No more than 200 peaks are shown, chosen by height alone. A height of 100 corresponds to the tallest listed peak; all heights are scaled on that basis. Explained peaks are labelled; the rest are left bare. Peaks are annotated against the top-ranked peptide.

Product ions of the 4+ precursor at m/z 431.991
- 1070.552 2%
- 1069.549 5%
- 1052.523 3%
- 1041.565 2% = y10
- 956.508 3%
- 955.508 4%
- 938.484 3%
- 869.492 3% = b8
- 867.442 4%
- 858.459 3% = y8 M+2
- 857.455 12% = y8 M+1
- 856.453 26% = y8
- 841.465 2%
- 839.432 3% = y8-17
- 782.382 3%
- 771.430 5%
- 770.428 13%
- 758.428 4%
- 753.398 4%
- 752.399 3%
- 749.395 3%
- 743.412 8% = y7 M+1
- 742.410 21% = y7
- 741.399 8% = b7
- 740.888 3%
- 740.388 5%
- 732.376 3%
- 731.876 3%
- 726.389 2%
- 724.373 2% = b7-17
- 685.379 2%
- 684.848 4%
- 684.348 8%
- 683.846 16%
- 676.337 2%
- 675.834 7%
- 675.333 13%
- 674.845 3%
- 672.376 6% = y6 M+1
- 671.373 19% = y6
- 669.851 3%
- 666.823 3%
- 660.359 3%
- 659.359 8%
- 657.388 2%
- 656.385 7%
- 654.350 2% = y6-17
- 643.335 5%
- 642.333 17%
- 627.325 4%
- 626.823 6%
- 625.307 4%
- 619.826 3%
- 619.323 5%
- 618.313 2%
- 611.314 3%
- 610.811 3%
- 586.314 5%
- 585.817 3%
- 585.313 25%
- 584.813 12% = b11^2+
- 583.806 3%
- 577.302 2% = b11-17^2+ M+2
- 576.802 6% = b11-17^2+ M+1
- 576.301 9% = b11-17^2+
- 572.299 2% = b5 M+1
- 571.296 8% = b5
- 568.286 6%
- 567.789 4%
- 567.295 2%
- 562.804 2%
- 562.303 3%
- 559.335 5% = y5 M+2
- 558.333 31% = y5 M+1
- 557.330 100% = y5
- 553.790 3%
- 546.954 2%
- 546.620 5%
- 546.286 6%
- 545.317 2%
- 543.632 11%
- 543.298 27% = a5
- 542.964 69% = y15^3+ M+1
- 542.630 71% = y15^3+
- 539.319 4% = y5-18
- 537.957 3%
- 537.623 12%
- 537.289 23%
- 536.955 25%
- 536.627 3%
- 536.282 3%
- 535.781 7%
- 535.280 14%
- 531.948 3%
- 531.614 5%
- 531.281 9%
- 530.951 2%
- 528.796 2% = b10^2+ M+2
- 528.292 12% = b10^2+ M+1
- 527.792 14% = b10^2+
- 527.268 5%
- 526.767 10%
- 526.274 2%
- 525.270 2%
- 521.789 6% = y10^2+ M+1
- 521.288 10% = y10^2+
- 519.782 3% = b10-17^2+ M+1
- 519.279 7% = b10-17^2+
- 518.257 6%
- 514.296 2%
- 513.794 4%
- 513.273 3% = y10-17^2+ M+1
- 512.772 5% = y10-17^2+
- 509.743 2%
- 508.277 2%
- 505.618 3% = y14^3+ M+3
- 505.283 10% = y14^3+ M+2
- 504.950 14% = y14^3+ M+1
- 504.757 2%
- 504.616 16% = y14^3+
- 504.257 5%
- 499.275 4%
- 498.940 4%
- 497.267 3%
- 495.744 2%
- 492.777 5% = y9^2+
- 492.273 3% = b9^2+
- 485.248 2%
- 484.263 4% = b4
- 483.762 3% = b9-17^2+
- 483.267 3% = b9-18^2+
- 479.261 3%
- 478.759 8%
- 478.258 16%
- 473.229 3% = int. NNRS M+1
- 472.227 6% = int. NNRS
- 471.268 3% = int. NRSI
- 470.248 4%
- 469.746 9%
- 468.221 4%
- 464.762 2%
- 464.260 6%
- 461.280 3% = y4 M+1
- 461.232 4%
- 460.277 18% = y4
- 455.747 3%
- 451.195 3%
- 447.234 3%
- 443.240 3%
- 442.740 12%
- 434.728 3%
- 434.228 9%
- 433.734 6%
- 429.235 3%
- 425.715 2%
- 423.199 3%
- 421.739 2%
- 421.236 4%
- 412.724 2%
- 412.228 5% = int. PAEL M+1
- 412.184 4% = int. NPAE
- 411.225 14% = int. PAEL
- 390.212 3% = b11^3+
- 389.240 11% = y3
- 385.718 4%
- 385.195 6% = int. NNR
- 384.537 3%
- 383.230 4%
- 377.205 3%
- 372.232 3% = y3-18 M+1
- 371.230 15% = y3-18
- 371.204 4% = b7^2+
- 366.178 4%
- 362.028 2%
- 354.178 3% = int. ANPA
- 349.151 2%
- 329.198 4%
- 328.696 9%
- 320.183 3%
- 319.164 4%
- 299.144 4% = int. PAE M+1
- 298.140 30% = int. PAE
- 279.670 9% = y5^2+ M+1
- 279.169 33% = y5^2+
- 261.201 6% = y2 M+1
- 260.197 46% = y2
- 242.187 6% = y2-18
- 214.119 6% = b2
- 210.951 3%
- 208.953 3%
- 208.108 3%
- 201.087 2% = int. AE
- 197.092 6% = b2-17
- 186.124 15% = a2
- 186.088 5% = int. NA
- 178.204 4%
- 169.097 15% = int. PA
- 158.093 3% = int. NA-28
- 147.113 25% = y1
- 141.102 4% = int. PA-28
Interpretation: VNNRSIGKNANPAELK (99%)
Modified residues: none
Bond coverage: 14 of 15
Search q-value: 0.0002
Residues whose order the peaks leave open: N3-R4

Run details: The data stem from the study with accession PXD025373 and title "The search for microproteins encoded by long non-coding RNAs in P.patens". The sample material stems from Physcomitrium patens. Peptidomic mass spectrometry of the moss Physcomitrella patens was used to validate translation of small open reading frames predicted in long non-coding RNAs. Endogenous peptide extraction as described previously; LC-MS/MS on a Q Exactive HF. Which protease was used? None; the peptides were measured undigested. The measurements used Q Exactive HF as the mass spectrometer and HCD for fragmentation.